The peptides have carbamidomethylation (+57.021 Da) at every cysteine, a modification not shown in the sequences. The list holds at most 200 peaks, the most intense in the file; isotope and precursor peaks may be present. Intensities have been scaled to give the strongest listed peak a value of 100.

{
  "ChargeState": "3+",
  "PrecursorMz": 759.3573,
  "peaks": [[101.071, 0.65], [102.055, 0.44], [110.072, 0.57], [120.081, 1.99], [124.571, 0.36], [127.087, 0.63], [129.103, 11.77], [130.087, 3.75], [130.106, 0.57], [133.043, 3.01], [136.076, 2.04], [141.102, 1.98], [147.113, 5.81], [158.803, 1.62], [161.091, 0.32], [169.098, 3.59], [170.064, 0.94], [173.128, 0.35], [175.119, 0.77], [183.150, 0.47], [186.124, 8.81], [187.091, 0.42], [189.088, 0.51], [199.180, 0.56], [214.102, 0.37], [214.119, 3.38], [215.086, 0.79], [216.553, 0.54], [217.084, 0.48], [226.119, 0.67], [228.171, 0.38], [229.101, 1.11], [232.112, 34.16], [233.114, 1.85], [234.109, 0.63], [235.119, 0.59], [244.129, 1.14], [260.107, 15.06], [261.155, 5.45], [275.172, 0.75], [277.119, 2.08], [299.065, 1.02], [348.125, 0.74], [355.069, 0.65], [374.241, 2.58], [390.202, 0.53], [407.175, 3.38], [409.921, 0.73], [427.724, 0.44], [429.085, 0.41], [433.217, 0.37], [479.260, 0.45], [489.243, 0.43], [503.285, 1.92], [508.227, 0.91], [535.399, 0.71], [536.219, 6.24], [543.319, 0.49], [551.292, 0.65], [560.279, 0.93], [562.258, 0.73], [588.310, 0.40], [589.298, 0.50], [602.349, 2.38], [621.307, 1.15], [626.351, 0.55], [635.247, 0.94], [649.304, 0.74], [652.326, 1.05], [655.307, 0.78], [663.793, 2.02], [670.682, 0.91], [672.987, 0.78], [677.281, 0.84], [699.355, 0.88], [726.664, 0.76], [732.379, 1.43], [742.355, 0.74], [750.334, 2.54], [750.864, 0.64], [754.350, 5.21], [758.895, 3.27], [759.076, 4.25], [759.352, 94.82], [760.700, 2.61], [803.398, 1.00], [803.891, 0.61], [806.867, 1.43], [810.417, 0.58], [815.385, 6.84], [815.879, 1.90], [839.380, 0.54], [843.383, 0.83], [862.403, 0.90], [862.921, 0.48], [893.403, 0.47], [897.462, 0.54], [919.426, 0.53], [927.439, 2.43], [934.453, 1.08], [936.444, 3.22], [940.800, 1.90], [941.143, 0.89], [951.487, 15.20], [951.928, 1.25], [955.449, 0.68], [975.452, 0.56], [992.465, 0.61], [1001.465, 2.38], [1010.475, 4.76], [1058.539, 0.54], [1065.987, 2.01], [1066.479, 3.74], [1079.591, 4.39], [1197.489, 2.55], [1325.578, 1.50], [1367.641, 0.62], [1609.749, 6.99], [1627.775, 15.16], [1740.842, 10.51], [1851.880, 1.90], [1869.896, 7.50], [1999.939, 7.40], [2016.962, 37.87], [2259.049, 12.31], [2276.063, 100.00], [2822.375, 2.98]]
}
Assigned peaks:
147.113	y_1 +K
261.155	y_2 +N
374.241	y_3 +I
503.285	y_4 +E
602.349	y_5 +V
427.724	y_7 2+ +HD
951.487	y_8 +P
1079.591	y_9 +K
1627.775	y_14
1740.842	y_15 +L
1869.896	y_16 +E
2016.962	y_17 +F
1058.539	y_18 2+ +V
260.107	b_2 +CV
407.175	b_3 +F
536.219	b_4 +E
649.304	b_5 +L
1197.489	b_10
1325.578	b_11 +K
951.928	b_16 2+
129.103	y_1-H2O
130.087	y_1-NH3
244.129	y_2-NH3
934.453	y_8-NH3
589.298	y_10-NH3 2+
1609.749	y_14-H2O
1851.880	y_16-H2O
1999.939	y_17-NH3
133.043	a_1
232.112	a_2
508.227	a_4
621.307	a_5
2276.063	p
141.102	internal PA-CO
169.098	internal PA
235.119	internal PH
277.119	internal FE
390.202	internal FEL
102.055	E immonium
110.072	H immonium
120.081	F immonium
130.106	y_1-H2O isotope
233.114	a_2 isotope
Assignment: CVFELPAENDKPHDVEINK with a sodium ion in place of a proton (+21.982 Da); the site is not settled
Confidence: 90%
Protein: Vesicle-associated membrane protein-associated protein B/C (VAPB, O95292)
Location: 121-139

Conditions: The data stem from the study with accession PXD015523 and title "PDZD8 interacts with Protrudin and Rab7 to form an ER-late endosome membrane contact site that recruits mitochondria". The sample was obtained from Homo sapiens. Experimental condition: strain: HCT116; material: cells; treatment: DSP crosslinking; extract: immunoprecipitation, on-bead tryptic digest. The protease used was trypsin. The instrument used was Q Exactive Plus. Where isotope peaks gave a fragment's charge, it was converted to its singly charged m/z.